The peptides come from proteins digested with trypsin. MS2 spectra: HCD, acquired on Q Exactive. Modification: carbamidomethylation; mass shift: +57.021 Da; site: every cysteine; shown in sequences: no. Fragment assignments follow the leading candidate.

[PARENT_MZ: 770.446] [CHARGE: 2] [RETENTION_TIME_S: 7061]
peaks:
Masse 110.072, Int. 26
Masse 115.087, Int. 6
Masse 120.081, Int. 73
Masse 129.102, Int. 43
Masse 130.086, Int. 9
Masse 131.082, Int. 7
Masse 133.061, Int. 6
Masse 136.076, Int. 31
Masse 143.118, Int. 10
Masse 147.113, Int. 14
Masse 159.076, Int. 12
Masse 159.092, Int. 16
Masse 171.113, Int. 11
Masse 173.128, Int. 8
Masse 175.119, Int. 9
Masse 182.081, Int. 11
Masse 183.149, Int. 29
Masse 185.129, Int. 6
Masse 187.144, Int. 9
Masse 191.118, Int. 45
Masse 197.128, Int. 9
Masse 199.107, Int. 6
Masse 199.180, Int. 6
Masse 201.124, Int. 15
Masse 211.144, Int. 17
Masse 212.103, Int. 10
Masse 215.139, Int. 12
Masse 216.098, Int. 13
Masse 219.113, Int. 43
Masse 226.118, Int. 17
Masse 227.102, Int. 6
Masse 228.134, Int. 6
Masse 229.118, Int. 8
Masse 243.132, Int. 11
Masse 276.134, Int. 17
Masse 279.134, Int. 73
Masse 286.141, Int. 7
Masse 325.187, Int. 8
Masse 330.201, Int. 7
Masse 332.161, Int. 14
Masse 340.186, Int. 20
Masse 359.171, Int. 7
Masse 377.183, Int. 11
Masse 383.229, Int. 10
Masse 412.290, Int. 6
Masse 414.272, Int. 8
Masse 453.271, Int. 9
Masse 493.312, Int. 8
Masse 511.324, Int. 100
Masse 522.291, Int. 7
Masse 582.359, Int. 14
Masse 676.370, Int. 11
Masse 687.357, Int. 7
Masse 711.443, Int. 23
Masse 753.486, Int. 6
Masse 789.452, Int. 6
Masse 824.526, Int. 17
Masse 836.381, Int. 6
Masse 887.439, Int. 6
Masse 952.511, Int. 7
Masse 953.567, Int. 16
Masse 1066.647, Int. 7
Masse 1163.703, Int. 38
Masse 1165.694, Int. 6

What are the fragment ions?
147.113 y(1) +K, 414.272 y(4) +PGL, 511.324 y(5) +P, 711.443 y(7) +SL, 824.526 y(8) +I, 953.567 y(9) +E, 1066.647 y(10) +L, 1163.703 y(11) +P, 582.359 y(11)²⁺, 219.113 b(2) +AF, 276.134 b(3) +G, 377.183 b(4) +T, 129.102 y(1)-H2O, 130.086 y(1)-NH3, 359.171 b(4)-H2O, 191.118 a(2), 131.082 GT-CO internal, 143.118 GL-CO internal, 159.076 GT internal, 171.113 GL internal, 173.128 IS-CO internal, 183.149 PL-CO internal, 199.107 TP internal, 201.124 IS internal, 211.144 PL internal, 215.139 LE-CO internal, 243.132 LE internal, 340.186 PLE internal, 453.271 PLEI internal, 120.081 imm F

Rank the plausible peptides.
AFGTPLEISLPPGLK
Chance of being right: 0.99

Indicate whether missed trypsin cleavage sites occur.
Count: 0.